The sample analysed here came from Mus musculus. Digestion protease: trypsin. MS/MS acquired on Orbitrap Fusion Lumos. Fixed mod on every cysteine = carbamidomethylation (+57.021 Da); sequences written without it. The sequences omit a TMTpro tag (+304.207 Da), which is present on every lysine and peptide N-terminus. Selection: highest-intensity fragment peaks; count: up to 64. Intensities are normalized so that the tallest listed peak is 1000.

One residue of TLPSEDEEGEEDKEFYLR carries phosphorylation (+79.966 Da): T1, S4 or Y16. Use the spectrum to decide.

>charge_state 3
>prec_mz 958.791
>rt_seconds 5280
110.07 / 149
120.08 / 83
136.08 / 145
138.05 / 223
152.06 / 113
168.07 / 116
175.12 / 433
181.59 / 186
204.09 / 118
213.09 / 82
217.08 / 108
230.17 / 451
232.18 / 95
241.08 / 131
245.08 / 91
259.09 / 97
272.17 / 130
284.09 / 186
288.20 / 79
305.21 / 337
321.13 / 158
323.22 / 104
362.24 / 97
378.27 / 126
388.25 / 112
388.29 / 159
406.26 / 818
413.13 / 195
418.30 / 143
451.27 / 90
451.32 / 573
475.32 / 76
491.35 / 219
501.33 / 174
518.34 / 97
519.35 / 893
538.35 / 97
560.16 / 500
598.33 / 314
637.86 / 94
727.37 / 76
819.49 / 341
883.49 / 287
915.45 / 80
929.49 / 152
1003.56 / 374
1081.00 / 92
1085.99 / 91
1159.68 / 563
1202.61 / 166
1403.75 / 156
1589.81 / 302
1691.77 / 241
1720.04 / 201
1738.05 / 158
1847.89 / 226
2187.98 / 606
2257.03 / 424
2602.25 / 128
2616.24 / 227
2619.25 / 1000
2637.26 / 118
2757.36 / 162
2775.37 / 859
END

TLPS[+79.9663]EDEEGEEDKEFYLR, modified at S4. Looking at b1 at 406.26 and b2 at 519.35, the match is with S4, not with T1. Agreement with y4 at 598.33, y6 at 1159.68 and y10 at 1589.81 is found for S4 but not for Y16.

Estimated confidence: 99%
Peak annotations: {"120.08": "imm(F)", "136.08": "imm(Y)", "175.12": "y1", "288.20": "y2", "305.21": "intact tag", "378.27": "a1", "406.26": "b1", "451.27": "y3", "491.35": "a2", "501.33": "b2-H2O", "519.35": "b2", "598.33": "y4", "637.86": "y7++", "727.37": "y5", "915.45": "y12-H2O++", "929.49": "b6-H3PO4", "1081.00": "y15-H3PO4++", "1159.68": "y6", "1403.75": "y8", "1589.81": "y10", "1847.89": "y12", "2602.25": "b17-H3PO4"}